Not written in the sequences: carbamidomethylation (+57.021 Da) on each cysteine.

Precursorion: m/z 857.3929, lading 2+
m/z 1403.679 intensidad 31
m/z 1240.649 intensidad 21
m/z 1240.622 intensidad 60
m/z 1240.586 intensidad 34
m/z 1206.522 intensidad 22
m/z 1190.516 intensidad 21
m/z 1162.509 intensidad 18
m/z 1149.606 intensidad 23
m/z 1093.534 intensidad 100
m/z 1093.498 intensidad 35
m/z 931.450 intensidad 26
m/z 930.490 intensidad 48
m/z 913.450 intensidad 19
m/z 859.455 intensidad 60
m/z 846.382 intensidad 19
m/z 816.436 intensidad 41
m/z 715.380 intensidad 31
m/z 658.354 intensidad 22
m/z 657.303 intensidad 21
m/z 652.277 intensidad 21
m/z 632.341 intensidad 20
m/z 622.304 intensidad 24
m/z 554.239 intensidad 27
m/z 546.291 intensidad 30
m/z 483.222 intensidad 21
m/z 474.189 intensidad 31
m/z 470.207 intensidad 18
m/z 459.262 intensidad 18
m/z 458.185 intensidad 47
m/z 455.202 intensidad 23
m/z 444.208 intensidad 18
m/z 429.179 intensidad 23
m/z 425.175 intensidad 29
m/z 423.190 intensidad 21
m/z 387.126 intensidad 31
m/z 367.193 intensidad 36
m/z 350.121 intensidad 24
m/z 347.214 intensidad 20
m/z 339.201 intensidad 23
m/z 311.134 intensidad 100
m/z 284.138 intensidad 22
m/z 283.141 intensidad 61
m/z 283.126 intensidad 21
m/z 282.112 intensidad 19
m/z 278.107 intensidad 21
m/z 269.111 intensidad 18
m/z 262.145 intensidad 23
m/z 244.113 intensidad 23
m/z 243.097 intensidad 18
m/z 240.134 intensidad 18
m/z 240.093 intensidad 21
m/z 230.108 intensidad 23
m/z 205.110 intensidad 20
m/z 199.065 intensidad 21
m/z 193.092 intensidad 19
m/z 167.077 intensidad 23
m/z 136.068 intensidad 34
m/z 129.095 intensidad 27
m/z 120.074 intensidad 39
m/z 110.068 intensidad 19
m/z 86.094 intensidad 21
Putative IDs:
1. YFYFYNTGLQNQR, probability 0.99
Molecular formula: C81H108N20O22; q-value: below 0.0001; Source protein: Prolyl endopeptidase (PREP, P48147); Species: Homo sapiens
Fragment ions:
b2 311.134
y9 1093.534
a2 283.141
y10 1240.622
y8 930.490
y7 816.436
y6 715.380
y11 1403.679
y5 658.354
immonium L/I 86.094
y8-NH3 913.450

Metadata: Sample: Homo sapiens. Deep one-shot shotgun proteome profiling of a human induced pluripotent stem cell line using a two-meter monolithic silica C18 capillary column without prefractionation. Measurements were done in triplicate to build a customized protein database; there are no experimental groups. The sample: strain: induced pluripotent stem cell line 606A1, passage 46; material: cell lysate. Digestion was done with trypsin. Instrument = TripleTOF 5600.